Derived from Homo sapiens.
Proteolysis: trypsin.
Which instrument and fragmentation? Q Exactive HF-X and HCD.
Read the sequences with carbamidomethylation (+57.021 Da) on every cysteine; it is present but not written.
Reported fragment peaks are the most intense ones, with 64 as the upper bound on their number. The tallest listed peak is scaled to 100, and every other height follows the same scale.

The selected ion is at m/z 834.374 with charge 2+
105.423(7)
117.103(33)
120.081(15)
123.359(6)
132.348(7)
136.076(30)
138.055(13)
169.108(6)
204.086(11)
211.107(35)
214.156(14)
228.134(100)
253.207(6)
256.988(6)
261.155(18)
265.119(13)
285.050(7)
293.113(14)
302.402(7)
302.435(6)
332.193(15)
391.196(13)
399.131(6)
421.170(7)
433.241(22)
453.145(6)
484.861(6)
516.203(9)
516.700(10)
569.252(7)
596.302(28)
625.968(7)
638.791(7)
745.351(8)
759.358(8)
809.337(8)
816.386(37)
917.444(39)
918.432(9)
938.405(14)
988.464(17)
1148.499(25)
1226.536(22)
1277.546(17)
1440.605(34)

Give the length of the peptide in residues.
Number of residues: 15.

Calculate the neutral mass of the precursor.
1666.733 Da, from (m/z − 1.00728) × 2.

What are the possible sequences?
VQYECATGYYTAGGK
Estimated confidence: 99%
Next best: none found

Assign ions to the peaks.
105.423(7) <none>
117.103(33) <none>
120.081(15) <none>
123.359(6) <none>
132.348(7) <none>
136.076(30) <imm(Y)>
138.055(13) <none>
169.108(6) <none>
204.086(11) <none>
211.107(35) <b2-NH3>
214.156(14) <none>
228.134(100) <b2>
253.207(6) <none>
256.988(6) <none>
261.155(18) <y3>
265.119(13) <YT internal>
285.050(7) <none>
293.113(14) <YE internal>
302.402(7) <none>
302.435(6) <none>
332.193(15) <y4>
391.196(13) <b3>
399.131(6) <none>
421.170(7) <QYE internal>
433.241(22) <y5>
453.145(6) <YEC internal>
484.861(6) <none>
516.203(9) <none>
516.700(10) <none>
569.252(7) <none>
596.302(28) <y6>
625.968(7) <none>
638.791(7) <none>
745.351(8) <none>
759.358(8) <y7>
809.337(8) <none>
816.386(37) <y8>
917.444(39) <y9>
918.432(9) <none>
938.405(14) <none>
988.464(17) <y10>
1148.499(25) <y11>
1226.536(22) <none>
1277.546(17) <y12>
1440.605(34) <y13>

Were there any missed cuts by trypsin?
No.

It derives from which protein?
Coagulation factor XIII B chain (F13B, P05160), residues 176 to 190.

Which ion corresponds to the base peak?
The ion b2 accounts for m/z 228.134: the first 2 residues (VQ), charge 1+.